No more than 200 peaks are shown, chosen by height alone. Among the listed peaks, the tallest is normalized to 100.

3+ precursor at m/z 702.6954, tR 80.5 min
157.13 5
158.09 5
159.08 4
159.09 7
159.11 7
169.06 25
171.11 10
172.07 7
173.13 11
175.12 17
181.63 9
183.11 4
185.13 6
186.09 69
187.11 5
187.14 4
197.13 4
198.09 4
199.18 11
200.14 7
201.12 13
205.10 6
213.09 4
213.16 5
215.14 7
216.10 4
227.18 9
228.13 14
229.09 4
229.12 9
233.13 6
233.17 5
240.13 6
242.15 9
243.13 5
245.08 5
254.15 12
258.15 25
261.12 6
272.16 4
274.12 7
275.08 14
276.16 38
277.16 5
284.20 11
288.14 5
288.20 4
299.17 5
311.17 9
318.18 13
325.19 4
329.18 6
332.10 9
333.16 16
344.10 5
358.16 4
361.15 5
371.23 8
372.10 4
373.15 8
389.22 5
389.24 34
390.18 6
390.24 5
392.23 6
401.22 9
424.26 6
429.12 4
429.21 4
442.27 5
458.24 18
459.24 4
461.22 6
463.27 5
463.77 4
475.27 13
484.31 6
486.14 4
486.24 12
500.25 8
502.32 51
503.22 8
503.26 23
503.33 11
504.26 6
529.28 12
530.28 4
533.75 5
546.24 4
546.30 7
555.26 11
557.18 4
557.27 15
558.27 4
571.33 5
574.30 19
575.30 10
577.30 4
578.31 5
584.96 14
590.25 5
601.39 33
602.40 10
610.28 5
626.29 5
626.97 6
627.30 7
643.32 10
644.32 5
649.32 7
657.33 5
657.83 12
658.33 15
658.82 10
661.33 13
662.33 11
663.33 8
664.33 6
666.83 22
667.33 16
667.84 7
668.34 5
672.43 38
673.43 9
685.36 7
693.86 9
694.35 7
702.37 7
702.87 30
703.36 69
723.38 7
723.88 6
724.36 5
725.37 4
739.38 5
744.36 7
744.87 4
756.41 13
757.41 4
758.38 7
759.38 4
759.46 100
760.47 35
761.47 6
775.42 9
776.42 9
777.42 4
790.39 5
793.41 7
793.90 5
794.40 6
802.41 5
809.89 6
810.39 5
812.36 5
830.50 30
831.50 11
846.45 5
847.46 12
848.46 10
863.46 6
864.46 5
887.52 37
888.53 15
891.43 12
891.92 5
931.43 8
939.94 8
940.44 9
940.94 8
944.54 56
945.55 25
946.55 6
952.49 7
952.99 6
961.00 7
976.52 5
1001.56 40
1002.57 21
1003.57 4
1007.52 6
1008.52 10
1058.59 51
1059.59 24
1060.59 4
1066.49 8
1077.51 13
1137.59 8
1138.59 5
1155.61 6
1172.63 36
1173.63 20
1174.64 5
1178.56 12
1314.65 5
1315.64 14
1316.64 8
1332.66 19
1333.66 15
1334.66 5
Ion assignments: y7 = 759.46, b2 = 186.09, y10 = 944.54, y4 = 502.32, y12 = 1058.59, y11 = 1001.56, y6 = 672.43, y2 = 276.16, y9 = 887.52, y13 = 1172.63, y7 isotope = 760.47, y3 = 389.24, y5 = 601.39, y8 = 830.50, y10 isotope = 945.55, y2-18 = 258.15, b2-17 = 169.06, y12 isotope = 1059.59, b5 = 503.26, y14^2 = 666.83, y11 isotope = 1002.57, y13 isotope = 1173.63, y14 = 1332.66, b6 = 574.30, y14^2 isotope = 667.33, b3 = 333.16, b6-17 = 557.27, y9 isotope = 888.53, y14-17^2 = 658.33, y14 isotope = 1333.66, C[+57.0215]N internal = 275.08, y14-17 = 1315.64, a5 = 475.27, SI internal = 201.12, b8-18 = 756.41, FGL internal = 318.18, b7 = 661.33, y14-18^2 = 657.83, LAS-18 internal = 254.15, b5-17 = 486.24, AVL internal = 284.20, y4 isotope = 503.33, LI-28 internal = 199.18, y8 isotope = 831.50, b7 isotope = 662.33, SI-28 internal = 173.13, GL internal = 171.11, b6 isotope = 575.30, y5 isotope = 602.40, b7-18 = 643.32, y14-17^2 isotope = 658.82, GLA internal = 242.15, y6 isotope = 673.43, LI internal = 227.18, C[+57.0215]NG internal = 332.10, b4-17 = 373.15, y3-18 = 371.23, b7 2nd isotope = 663.33, y14-17 isotope = 1316.64, IE-28 internal = 215.14, y14^2 2nd isotope = 667.84, IC[+57.0215] internal = 274.12, y17-18^2 = 793.41, y20^2 = 961.00, a6 = 546.30, y16-17^2 = 758.38, y20-17^2 = 952.49, y15^2 = 723.38, NG internal = 172.07, y7 2nd isotope = 761.47, b4 = 390.18, GLAS internal = 329.18, y20-17^2 isotope = 952.99, FG internal = 205.10, y15^2 isotope = 723.88, b7 3rd isotope = 664.33, y13-17 = 1155.61, y17-18^2 2nd isotope = 794.40, b5 isotope = 504.26, y10 2nd isotope = 946.55, y4-18 = 484.31, LA internal = 185.13, SIC[+57.0215] internal = 361.15, y14-18 = 1314.65, y14^2 3rd isotope = 668.34, a2 = 158.09, IE internal = 243.13, y14 2nd isotope = 1334.66, y17-18^2 isotope = 793.90, FGLA internal = 389.22, y17^2 = 802.41, LA-28 internal = 157.13, y13 2nd isotope = 1174.64, b7-18 isotope = 644.32, VL internal = 213.16, y13-17^2 = 578.31, y2 isotope = 277.16, y3 isotope = 390.24, SI-18 internal = 183.11, AS internal = 159.08, GAS-18 internal = 198.09, y11 2nd isotope = 1003.57, b6-17 isotope = 558.27, b8-18 isotope = 757.41, GAS internal = 216.10, y12 2nd isotope = 1060.59, LAS internal = 272.16, NGG internal = 229.09
Best hit: GQFGLASIC[+57.0215]NGGGGASAVLIEK (0.99)
PTMs: carbamidomethylation on C9 | Chemical formula: C90H148N26O30S | Bonds covered: 19 of 21 | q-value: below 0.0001 | Precursor neutral mass: 2105.064 Da

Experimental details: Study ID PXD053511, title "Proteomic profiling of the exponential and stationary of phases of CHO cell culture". The sample was obtained from Cricetulus griseus. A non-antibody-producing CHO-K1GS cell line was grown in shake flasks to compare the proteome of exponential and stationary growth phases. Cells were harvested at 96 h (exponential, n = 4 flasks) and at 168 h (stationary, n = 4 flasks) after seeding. Conditions of this sample: strain: CHO-K1GS (non-antibody producing); material: cell pellet; medium: CD FortiCHO with 4 mM L-glutamine; treatment: cycloheximide before harvest; dose: 100 µg/ml for 5 min; time: 96 h (exponential phase). Digestion: trypsin. Fragmentation was carried out by HCD, with Orbitrap Eclipse as the instrument.